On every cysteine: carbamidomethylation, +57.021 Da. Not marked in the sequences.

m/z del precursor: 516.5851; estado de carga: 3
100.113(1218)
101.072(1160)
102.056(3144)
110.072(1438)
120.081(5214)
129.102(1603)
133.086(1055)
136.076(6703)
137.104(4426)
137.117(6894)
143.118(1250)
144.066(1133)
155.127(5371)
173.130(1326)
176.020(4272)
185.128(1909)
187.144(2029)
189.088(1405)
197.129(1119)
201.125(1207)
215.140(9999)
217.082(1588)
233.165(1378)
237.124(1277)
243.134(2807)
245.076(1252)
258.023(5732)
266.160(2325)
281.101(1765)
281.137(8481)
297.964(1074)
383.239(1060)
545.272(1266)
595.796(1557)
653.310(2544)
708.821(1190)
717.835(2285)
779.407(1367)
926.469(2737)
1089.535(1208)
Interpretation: LEDTYFDR[Label:13C(6)15N(4)]DVEK[Label:13C(6)15N(2)] (firm, 99%)
Elemental formula: C55[13C]12H100N10[15N]6O25; Mass error: +4.2 ppm; Share of listed intensity explained: 58%; Source protein: Hydroxymethylglutaryl-CoA synthase, cytoplasmic (HMGCS1, Q01581); Residues: 306-317; Neutral mass: 1546.733 Da; Order not shown by the fragments: D7-D9, V10-E11
Annotated peaks:
100.113(1218) n/a
101.072(1160) n/a
102.056(3144) imm(E)
110.072(1438) n/a
120.081(5214) imm(F)
129.102(1603) n/a
133.086(1055) n/a
136.076(6703) imm(Y)
137.104(4426) n/a
137.117(6894) y1-H2O
143.118(1250) n/a
144.066(1133) n/a
155.127(5371) y1
173.130(1326) n/a
176.020(4272) n/a
185.128(1909) n/a
187.144(2029) n/a
189.088(1405) DT-CO internal
197.129(1119) n/a
201.125(1207) n/a
215.140(9999) a2
217.082(1588) DT internal
233.165(1378) n/a
237.124(1277) n/a
243.134(2807) b2
245.076(1252) ED internal
258.023(5732) n/a
266.160(2325) y2-H2O
281.101(1765) n/a
281.137(8481) n/a
297.964(1074) n/a
383.239(1060) y3
545.272(1266) y8^2
595.796(1557) y9^2
653.310(2544) y10^2
708.821(1190) y11-H2O^2
717.835(2285) y11^2
779.407(1367) y6
926.469(2737) y7
1089.535(1208) y8

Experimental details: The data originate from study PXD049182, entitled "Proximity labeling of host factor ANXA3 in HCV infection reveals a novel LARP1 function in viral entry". Experimental condition: organism: Homo sapiens; hepatitis C virus; strain: Huh7.5; material: cell lysate streptavidin pull-down; extract: biotinylated proteins, streptavidin enrichment, in-gel trypsin digest. Digestion enzyme: trypsin. Tandem mass spectra were obtained on Q Exactive by means of HCD fragmentation.